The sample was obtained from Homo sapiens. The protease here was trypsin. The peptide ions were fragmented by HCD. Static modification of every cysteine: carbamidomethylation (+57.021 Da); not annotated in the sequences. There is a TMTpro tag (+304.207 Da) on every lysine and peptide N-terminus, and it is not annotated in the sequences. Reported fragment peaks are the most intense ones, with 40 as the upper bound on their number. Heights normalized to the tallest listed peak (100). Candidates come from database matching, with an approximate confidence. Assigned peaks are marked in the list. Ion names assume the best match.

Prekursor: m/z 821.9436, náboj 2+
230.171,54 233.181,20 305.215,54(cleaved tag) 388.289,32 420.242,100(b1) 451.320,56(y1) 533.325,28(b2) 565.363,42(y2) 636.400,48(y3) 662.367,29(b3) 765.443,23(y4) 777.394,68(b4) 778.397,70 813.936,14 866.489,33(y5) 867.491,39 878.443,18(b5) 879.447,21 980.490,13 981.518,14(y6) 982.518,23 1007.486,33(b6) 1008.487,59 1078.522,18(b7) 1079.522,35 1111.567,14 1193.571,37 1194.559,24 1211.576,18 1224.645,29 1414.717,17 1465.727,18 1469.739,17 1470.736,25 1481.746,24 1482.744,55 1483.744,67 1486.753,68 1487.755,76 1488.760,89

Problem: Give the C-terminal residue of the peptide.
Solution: It is lysine (K).

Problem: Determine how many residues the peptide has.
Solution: Number of residues: 9.

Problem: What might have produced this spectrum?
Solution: DLEDTEANK
Estimated probability: 0.99

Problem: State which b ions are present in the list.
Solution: b1, b2, b3, b4, b5, b6 and b7.